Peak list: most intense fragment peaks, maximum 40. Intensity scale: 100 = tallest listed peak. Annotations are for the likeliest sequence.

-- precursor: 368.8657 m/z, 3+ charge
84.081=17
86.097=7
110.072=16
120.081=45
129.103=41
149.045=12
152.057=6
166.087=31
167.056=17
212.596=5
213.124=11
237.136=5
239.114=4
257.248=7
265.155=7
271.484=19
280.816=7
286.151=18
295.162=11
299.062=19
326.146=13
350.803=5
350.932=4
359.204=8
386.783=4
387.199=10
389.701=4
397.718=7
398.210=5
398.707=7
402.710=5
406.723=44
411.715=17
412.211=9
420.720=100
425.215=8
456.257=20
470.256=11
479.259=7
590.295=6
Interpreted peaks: K-NH3 immonium (84.081), H immonium (110.072), F immonium (120.081), y_1 (166.087), internal HV (237.136), internal TH (239.114), y_2 (265.155), b_2 (286.151), internal STH (326.146), a_3 (359.204), b_3 (387.199), b_7-H2O²⁺ (411.715), b_7-NH3²⁺ (412.211), b_7²⁺ (420.720), internal STHV (425.215), b_8²⁺ (470.256), y_5 (590.295)
Proposed peptide: RETKSTHVF
Probability correct: 99%
Modified residues: none; Bonds covered: 5 of 8; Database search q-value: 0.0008

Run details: Organism: Homo sapiens. Sample conditions: strain: HAP1; material: cultured cells; extract: HLA class I immunopeptides (W6/32 immunoprecipitation). Keep in mind that nobody digested this sample with a protease before measuring it. Data were collected with HCD fragmentation on Q Exactive HF.